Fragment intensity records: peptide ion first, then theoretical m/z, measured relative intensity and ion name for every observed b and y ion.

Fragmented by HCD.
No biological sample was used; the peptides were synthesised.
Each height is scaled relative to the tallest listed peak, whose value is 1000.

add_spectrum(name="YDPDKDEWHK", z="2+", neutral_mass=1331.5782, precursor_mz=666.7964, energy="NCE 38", msms=[
    (147.113, 339, "y1"),
    (279.098, 306, "b2"),
    (284.172, 626, "y2"),
    (357.664, 15, "y5^2"),
    (421.711, 169, "y6^2"),
    (470.251, 301, "y3"),
    (479.225, 190, "y7^2"),
    (527.751, 1000, "y8^2"),
    (585.265, 350, "y9^2"),
    (599.294, 260, "y4"),
    (619.272, 12, "b5"),
    (714.321, 564, "y5"),
    (734.299, 32, "b6"),
    (842.416, 506, "y6"),
    (957.442, 518, "y7"),
    (1049.421, 26, "b8"),
    (1054.495, 410, "y8"),
    (1169.522, 16, "y9"),
    (1186.480, 17, "b9")
])

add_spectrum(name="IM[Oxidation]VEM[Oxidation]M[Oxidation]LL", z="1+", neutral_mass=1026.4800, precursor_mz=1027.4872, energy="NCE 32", msms=[
    (261.127, 1000, "b2"),
    (360.195, 517, "b3"),
    (392.221, 314, "y3"),
    (489.238, 644, "b4"),
    (539.257, 630, "y4"),
    (636.273, 842, "b5"),
    (783.309, 484, "b6"),
    (896.393, 218, "b7")
])

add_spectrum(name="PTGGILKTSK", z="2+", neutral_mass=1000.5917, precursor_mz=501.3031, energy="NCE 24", msms=[
    (147.113, 343, "y1"),
    (199.108, 517, "b2"),
    (234.145, 52, "y2"),
    (313.151, 72, "b4"),
    (335.193, 84, "y3"),
    (402.253, 74, "y8^2"),
    (426.235, 93, "b5"),
    (452.777, 231, "y9^2"),
    (576.372, 85, "y5"),
    (803.499, 1000, "y8"),
    (904.546, 661, "y9")
])